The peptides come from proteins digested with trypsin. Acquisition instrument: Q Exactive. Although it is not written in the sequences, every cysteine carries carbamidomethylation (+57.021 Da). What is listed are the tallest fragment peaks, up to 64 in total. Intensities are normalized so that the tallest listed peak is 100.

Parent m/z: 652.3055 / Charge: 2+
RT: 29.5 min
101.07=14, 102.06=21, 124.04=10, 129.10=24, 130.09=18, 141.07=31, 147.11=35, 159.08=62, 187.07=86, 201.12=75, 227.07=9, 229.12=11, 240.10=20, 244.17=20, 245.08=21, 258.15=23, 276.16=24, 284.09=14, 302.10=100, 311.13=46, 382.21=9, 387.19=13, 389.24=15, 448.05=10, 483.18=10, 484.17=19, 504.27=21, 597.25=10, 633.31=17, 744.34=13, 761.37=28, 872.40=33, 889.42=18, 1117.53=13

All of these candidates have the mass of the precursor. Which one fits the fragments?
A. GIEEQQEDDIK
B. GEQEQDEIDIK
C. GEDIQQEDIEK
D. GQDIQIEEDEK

GEDIQQEDIEK (C). Series b and y, matched ions: 1 for A, 3 for B, 10 for C and 2 for D.

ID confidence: 99%
Explained peaks:
147.11: y1+
276.16: y2+
389.24: y3+
504.27: y4+
633.31: y5+
761.37: y6+
889.42: y7+
1117.53: y9+
187.07: b2+
302.10: b3+
129.10: y1-H2O+
130.09: y1-NH3+
258.15: y2-H2O+
744.34: y6-NH3+
872.40: y7-NH3+
284.09: b3-H2O+
159.08: a2+
201.12: internal-DI-CO
227.07: internal-ED-H2O
229.12: internal-DI
245.08: internal-ED
101.07: Imm-Q
102.06: Imm-E